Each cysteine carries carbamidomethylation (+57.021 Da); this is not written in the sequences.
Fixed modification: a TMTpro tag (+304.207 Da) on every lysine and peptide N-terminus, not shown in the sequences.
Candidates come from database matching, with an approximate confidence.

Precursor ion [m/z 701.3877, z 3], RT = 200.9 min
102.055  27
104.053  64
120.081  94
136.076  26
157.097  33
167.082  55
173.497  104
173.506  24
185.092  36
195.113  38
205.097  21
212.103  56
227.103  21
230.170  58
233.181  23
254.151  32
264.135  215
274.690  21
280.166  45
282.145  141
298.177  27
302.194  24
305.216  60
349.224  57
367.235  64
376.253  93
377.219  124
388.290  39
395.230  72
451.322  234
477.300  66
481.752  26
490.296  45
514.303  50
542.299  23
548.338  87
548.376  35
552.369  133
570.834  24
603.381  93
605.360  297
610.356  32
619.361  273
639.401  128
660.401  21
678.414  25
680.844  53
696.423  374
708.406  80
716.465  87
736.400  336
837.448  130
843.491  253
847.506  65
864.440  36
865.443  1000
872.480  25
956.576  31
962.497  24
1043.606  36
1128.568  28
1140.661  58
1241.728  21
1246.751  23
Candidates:
  ATAGMEPPSLFGSTK: near certain
Formula: C81[13C]14H154N18[15N]4O28S | Theoretical neutral mass: 2101.1375 Da | Matched intensity: 79% | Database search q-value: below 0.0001 | Protein match: Nuclear pore complex protein Nup50 (Nup50, Q9JIH2) | Residues: 215-229 | Taxon: Mus musculus
Assignments: 865.443 [b6], 696.423 [y4], 736.400 [b5], 605.360 [b4], 619.361 [y9++], 843.491 [y5], 451.322 [y1], 264.135 [internal PPS-H2O], 282.145 [internal PPS], 552.369 [y2], 837.448 [a6], 639.401 [y3], 120.081 [imm(F)], 376.253 [b1], 548.338 [b3], 708.406 [a5], 395.230 [internal PPSL], 477.300 [b2], 104.053 [imm(M)], 305.216 [cleaved tag], 1140.661 [y8], 167.082 [internal PS-H2O], 280.166 [internal PSL-H2O], 195.113 [internal PP], 185.092 [internal PS], 1043.606 [y7], 157.097 [internal PS-CO], 610.356 [y9-H2O++], 956.576 [y6], 1128.568 [b9-H2O], 102.055 [imm(E)], 298.177 [internal PSL], 678.414 [y4-H2O], 962.497 [b7], 570.834 [y8++], 542.299 [internal PPSLF], 227.103 [internal EP], 205.097 [internal FG]
Likely also present: GQILMPNIGYGSNK/3 at m/z 700.73, with 490.296 [b2], 603.381 [b3], 716.465 [b4], 847.506 [b5], 872.480 [y5]

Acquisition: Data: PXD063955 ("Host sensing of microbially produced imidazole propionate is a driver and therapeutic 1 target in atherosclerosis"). Sample source (organism): Mus musculus. The digestion used trypsin. The measurements used Orbitrap Fusion as the mass spectrometer and HCD for fragmentation.